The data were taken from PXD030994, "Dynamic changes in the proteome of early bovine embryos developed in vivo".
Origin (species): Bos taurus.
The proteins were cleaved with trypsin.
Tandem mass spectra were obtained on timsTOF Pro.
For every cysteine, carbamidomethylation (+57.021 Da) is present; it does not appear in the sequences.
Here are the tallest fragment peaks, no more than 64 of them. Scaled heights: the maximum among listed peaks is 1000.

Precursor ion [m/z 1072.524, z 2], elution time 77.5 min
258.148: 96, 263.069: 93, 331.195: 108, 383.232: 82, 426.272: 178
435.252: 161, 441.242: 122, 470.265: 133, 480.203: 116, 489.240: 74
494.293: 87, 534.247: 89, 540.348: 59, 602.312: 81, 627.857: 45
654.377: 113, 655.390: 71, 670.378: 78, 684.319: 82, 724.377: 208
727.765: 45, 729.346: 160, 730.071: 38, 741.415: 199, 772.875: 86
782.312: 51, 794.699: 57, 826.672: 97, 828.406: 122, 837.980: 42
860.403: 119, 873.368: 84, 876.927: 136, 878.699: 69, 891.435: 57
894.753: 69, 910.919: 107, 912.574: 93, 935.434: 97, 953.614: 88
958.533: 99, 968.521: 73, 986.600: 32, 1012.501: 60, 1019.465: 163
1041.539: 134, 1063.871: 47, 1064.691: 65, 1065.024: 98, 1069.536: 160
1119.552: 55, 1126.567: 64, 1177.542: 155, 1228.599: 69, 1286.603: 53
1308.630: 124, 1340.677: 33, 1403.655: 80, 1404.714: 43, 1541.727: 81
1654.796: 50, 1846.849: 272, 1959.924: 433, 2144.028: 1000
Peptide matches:
1. AILQLDSPESAQSM[+15.9949]YSFLK (firm, 99%)
Modifications: oxidation on M14
Calculated monoisotopic mass: 2143.0507 Da
Share of listed intensity explained: 27%
Bond coverage: 9 of 18
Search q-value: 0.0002
From protein: Zinc finger protein 638 (ZNF638, A0AAA9TB71)
Position in protein: 1182-1200
Taxon: Bos taurus
Observed mass: 2143.033 Da
Order not shown by the fragments: A1-I2, L5-D6, P8-E9, S10-Q12, M14-Y15, S16-K19
Annotation: 426.272 b4 | 470.265 int. LQLD | 494.293 y4 | 654.377 b6 | 724.377 b7-NH3 | 741.415 b7 | 891.435 y7 | 1177.542 y10 | 1340.677 b13 | 1403.655 y12 | 1654.796 y15-CH4SO | 1846.849 y16 | 1959.924 y17